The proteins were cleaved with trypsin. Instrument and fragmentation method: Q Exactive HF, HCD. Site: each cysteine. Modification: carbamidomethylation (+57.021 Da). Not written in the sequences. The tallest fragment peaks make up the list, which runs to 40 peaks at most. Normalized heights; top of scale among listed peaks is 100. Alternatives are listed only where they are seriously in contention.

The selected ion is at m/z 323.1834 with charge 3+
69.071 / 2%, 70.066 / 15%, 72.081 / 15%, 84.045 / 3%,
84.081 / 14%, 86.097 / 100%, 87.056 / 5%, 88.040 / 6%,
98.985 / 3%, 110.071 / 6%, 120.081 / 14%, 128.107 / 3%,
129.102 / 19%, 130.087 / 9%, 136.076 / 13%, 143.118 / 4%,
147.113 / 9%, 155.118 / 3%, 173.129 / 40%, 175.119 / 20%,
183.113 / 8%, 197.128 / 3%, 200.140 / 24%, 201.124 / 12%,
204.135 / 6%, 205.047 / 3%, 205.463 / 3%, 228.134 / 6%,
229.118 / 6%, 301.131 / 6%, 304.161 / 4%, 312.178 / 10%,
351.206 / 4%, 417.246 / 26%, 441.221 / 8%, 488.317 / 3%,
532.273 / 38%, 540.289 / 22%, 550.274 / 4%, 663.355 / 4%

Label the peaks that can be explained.
y1+ +R: 175.12
y2+ +H: 312.18
y3+ +E: 441.22
y4+ +V: 540.29
b2+ +SI: 201.12
b2-H2O+: 183.11
a2+: 173.13
internal-IN-CO: 200.14
internal-IN: 228.13
internal-VE: 229.12
immonium V: 72.08
immonium E-H2O: 84.05
immonium L/I: 86.10
immonium N: 87.06
immonium H: 110.07

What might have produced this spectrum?
SINIVEHR
Match confidence: firm